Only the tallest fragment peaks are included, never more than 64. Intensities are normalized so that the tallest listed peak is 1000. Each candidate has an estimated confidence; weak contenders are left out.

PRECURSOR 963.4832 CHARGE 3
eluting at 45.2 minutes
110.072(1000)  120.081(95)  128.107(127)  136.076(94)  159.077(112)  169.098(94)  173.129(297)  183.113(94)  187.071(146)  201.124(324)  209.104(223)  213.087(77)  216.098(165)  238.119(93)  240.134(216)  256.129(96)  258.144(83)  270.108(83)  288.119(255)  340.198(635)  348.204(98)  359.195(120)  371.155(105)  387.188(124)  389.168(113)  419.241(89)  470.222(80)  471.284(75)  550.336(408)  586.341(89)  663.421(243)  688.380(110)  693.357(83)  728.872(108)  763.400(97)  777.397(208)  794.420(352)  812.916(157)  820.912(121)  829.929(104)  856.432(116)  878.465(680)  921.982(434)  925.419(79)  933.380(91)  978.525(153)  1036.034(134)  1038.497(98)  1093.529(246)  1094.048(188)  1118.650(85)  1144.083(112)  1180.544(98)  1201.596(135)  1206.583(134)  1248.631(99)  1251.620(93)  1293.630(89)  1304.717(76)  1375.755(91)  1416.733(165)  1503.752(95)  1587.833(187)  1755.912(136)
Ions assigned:
ion	m/z
y3	340.20
y5	550.34
y6	663.42
y11	1304.72
y12	1375.76
y12++	688.38
y14	1587.83
y14++	794.42
y15++	829.93
y16	1755.91
y16++	878.47
y17++	921.98
y18++	978.53
y19++	1036.03
y21++	1144.08
y23++	1251.62
b2	201.12
b3	258.14
b4	387.19
b9	933.38
b2-H2O	183.11
b3-H2O	240.13
b5-H2O	470.22
a2	173.13
a4	359.20
TG internal	159.08
PA internal	169.10
GE internal	187.07
HA internal	209.10
PD internal	213.09
TN internal	216.10
SPA-H2O internal	238.12
SPA internal	256.13
TGE-H2O internal	270.11
TGE internal	288.12
PLH internal	348.20
TGET internal	389.17
PLHA internal	419.24
immonium H	110.07
Best candidate: VTGETNTDDLSPAPDAWSRPDIPLHAL [0.90]
Modified residues: none
Chemical formula: C126H194N34O44
Precursor error: +10.0 ppm
Explained intensity: 73%
Backbone bonds with an ion: 15 of 26
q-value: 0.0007
Neutral mass: 2887.428 Da
Residues whose order the peaks leave open: V1-T2, T5-N6, T7-D8, P14-D15, W17-D21, P23-L24, H25-L27

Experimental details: The enzyme used for digestion was trypsin. The mass spectrometer used for acquisition was Q Exactive.